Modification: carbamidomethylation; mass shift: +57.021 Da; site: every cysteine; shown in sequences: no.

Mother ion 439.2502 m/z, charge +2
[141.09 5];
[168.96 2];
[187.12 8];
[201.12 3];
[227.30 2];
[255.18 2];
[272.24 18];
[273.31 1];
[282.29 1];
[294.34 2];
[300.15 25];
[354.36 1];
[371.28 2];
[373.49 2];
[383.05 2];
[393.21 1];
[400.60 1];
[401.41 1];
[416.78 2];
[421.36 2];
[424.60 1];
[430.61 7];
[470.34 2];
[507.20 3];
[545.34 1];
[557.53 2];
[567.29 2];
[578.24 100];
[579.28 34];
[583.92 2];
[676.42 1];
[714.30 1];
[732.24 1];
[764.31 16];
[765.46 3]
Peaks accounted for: y3 (393.21) | y4 (507.20) | y5 (578.24) | y6 (764.31) | b2 (300.15) | b3 (371.28) | b5-17 (567.29) | a2 (272.24) | y5 13C (579.28) | y6 13C (765.46)
Best hit: LWANVFK (99%)
Modified residues: none
Chemical formula: C44H64N10O9
Share of listed intensity explained: 79%
Bonds covered: 4 of 6
Source protein: Nucleoporin-like protein (OsJ_05342, Q6YWF9)
Residues: 906-912
Order not fixed by the main ion series: V5-K7

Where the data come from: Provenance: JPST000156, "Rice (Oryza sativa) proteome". Taxon: Oryza sativa. Sample details: material: undifferentiated cultured cells; extract: tryptic digest. Proteins were proteolysed with trypsin. Source instrument: LTQ Orbitrap. Fragment tolerance: 0.5 m/z.